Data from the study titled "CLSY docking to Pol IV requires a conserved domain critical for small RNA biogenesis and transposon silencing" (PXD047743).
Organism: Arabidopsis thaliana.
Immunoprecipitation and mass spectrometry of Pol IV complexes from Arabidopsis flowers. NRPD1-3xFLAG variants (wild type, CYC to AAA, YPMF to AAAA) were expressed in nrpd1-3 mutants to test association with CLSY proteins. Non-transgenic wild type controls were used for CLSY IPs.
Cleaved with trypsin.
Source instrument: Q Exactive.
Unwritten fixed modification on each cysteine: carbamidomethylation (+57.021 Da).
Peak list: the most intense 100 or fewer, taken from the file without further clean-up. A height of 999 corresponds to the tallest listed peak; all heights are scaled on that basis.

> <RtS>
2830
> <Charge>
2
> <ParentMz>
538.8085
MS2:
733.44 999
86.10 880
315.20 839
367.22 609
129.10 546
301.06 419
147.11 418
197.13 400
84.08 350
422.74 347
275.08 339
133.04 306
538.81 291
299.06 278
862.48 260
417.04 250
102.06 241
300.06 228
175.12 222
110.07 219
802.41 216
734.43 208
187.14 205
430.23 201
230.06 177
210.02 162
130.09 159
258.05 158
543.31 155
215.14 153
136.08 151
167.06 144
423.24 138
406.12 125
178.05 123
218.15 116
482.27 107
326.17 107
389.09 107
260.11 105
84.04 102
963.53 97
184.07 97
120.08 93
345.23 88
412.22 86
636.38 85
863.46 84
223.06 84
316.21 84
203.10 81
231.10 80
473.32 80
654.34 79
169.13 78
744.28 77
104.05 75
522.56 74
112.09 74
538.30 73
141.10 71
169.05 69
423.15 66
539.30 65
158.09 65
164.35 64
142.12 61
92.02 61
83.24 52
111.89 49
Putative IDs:
1. LTEPYKGIR | very strong
Calculated mass: 1075.6026 Da; Error: -0.1 ppm; Intensity explained: 44%; Cleavages seen: 7 of 8; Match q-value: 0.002
Peak labels: y6 = 733.44 | immonium L/I = 86.10 | y6^2 = 367.22 | b2-H2O = 197.13 | immonium K-NH3 = 84.08 | y7-H2O^2 = 422.74 | precursor^2 = 538.81 | y7 = 862.48 | immonium E = 102.06 | y1 = 175.12 | a2 = 187.14 | b2 = 215.14 | immonium Y = 136.08 | y7-H2O^2 13C = 423.24 | y8^2 = 482.27 | b3-H2O = 326.17 | immonium E-H2O = 84.04 | y8 = 963.53 | y3 = 345.23 | y5 = 636.38 | y4 = 473.32 | immonium R-NH3 = 112.09 | y1-NH3 = 158.09
Likely co-fragmented peptide: CNMQIDPAK/2 at m/z 538.75, with y1 = 147.11 | y2 = 218.15 | b2 = 275.08 | y3 = 315.20 | b3 = 406.12 | y4 = 430.23 | y5 = 543.31 | y7 = 802.41